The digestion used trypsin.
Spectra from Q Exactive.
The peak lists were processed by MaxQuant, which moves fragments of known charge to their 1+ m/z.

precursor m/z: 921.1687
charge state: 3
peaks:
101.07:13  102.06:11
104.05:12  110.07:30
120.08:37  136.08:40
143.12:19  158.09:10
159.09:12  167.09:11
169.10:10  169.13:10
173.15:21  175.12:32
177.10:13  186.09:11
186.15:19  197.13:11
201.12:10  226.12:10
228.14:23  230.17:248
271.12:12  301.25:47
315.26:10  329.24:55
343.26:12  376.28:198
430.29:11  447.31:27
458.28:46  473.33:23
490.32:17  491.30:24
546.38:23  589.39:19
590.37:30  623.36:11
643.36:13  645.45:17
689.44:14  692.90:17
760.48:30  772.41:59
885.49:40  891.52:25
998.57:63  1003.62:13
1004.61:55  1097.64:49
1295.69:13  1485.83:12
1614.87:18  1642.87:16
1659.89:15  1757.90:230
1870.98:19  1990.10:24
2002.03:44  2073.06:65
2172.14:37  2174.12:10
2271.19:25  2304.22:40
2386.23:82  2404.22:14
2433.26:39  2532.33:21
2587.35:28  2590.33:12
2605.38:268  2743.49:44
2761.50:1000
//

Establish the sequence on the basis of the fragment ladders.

With m/z 921.1687 and charge 3+, the precursor has a neutral mass of 2760.484 Da.

Here is the y series, read from the C-terminus and starting from water plus a proton (19.018):
y1 376.28: +357.26 = K(+229.16)
y2 491.30: +115.02 = tentatively D
y3 590.37: +99.07 = V
y4 689.44: +99.07 = V
y5 760.48: +71.04 = A
y6 891.52: +131.04 = M
y7 1004.61: +113.09 = L/I
y(n) 1990.10: +985.49 = a stretch of undetermined residues
y(n) 2304.22: +314.12 = a gap that may be Q + W (this step gives no order)
y(n) 2433.26: +129.04 = E
Spacing between the final y ion and MH+: 328.23 = V with the terminal +229.16

Reading the b ions from the N-terminus, with a proton (1.007) as the start:
b1 329.24: +328.23 = V with the terminal +229.16
b2 458.28: +129.04 = E
b4 643.36: +185.08 = a gap that may be A + N, or G + Q (this step gives no order)
b5 772.41: +129.05 = E
b6 885.49: +113.08 = L/I
b7 998.57: +113.08 = L/I
b8 1097.64: +99.07 = V
b(n) 1642.87: +545.23 = a stretch of undetermined residues
b(n) 1757.90: +115.03 = D
b(n) 1870.98: +113.08 = L/I
b(n) 2002.03: +131.05 = M
b(n) 2073.06: +71.03 = A
b(n) 2172.14: +99.08 = V
b(n) 2386.23: +214.09 = a gap that may be D + V (this step gives no order)
Beyond the last b ion, up to the whole peptide (MH+, less water): 357.25 = K(+229.16)

Combined: (tmt)-VE{185.08}ELLV{545.23}DLMAVV{115.02}K(tmt). These steps give only the mass of each gap. L is written for L/I.

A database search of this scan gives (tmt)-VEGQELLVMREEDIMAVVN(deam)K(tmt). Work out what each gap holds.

- GQ: calculated 185.080, observed 185.08
- MREE: calculated 545.227, observed 545.23
- N(deam): calculated 115.027, observed 115.02
Peptide mass: 2760.481 Da (calculated).

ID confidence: very high
Assignments: {"Q immonium": 101.07, "E immonium": 102.06, "M immonium": 104.05, "intact tag": 230.17, "a1": 301.25, "b1": 329.24, "y1": 376.28, "a2": 430.29, "b2": 458.28, "y2": 491.30, "y3": 590.37, "b4": 643.36, "y4": 689.44, "b10^2": 692.90, "y5": 760.48, "b5": 772.41, "b6": 885.49, "y6": 891.52, "b7": 998.57, "y7": 1004.61, "b8": 1097.64, "a12": 1614.87, "b12": 1642.87, "b13": 1757.90, "b14": 1870.98, "y15": 1990.10, "b15": 2002.03, "b16": 2073.06, "b17": 2172.14, "b18": 2271.19, "y18": 2304.22, "b19": 2386.23, "y19": 2433.26, "parent": 2761.50}